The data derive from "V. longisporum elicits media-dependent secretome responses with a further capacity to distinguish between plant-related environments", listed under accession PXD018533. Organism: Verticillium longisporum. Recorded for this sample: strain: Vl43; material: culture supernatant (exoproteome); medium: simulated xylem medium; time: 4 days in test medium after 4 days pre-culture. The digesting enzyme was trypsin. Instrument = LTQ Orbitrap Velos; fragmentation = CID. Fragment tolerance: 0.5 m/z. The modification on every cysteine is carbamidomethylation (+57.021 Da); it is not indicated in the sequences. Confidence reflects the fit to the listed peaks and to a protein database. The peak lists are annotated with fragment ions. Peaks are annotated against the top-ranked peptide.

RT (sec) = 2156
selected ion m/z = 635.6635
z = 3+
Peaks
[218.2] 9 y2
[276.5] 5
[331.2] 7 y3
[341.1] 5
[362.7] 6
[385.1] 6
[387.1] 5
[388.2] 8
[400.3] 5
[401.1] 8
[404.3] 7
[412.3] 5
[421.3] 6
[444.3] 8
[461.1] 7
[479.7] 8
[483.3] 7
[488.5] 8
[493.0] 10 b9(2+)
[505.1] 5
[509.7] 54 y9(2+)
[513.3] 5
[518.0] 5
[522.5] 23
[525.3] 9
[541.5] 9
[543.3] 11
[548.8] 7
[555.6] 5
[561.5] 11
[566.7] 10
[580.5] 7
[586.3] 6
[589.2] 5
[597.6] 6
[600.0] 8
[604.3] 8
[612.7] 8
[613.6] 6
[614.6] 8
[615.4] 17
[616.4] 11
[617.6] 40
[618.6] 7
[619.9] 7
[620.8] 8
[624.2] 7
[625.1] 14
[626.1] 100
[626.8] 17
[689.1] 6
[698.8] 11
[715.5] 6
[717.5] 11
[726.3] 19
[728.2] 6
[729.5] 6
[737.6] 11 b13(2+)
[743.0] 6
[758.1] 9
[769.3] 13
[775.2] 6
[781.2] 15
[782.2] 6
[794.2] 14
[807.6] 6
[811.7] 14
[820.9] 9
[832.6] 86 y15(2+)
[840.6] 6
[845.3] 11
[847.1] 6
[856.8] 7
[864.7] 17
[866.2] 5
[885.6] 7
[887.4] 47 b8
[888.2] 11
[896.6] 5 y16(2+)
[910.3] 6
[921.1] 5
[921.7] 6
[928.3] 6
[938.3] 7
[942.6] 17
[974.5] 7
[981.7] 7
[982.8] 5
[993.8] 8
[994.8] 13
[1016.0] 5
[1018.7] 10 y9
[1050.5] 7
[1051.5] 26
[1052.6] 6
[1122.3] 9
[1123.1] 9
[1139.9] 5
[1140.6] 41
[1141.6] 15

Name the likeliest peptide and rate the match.
LQDSKPAFPYDPNTIAK
Confidence: 99%
Close rivals: nothing close

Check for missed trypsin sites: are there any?
There are none.

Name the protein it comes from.
LysM domain-containing protein (BN1723_017057, A0A0G4KGJ1), residues 39 to 55; the same sequence is also encoded elsewhere (other genes: 1).